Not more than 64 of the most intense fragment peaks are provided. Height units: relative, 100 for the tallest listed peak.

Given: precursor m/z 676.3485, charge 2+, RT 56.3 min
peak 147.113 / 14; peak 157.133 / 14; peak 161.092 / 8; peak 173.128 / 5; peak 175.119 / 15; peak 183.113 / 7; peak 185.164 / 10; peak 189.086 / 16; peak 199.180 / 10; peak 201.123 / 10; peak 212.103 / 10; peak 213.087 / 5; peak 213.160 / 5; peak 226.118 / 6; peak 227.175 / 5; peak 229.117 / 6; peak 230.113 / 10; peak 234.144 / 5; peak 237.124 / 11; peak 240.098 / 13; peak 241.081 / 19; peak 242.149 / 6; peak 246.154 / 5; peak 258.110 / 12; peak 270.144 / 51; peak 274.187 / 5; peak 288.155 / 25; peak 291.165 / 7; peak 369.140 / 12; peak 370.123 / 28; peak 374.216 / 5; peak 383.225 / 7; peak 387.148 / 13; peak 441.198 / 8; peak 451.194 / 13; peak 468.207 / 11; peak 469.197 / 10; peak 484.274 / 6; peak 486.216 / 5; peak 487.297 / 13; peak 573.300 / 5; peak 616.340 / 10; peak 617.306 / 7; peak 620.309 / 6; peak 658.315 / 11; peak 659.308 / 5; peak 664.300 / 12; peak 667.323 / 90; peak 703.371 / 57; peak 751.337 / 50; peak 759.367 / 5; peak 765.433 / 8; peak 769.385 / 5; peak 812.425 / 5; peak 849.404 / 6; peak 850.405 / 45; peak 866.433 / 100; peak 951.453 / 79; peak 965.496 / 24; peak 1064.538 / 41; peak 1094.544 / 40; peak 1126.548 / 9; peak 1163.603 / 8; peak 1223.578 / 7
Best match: TSVLTVSNVC[Carbamidomethyl]GSK
Conf.: 99%
PTMs: carbamidomethylation on C10
Molecular formula: C55H98N16O21S
Precursor mass error: +0.8 ppm
Backbone bonds with an ion: 10 of 12
Neutral mass: 1350.682 Da
What each peak is:
y1+ 147.113
a2+ 161.092
b2+ 189.086
y2+ 234.144
b3-H2O+ 270.144
b3+ 288.155
y3+ 291.165
b4-H2O+ 383.225
y4+ 451.194
b5-H2O+ 484.274
y11-H2O++ 573.300
y12-NH3++ 617.306
y6+ 664.300
y7+ 751.337
y8+ 850.405
y9+ 951.453
y10+ 1064.538
y11+ 1163.603

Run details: The sample was sourced from Cricetulus griseus. Sample details: strain: CHO-K1 (monoclonal antibody producing); material: cells; medium: SFM-II; treatment: temperature shift to 31 °C. Proteins were subjected to digestion with trypsin. Measured on Orbitrap Eclipse (HCD).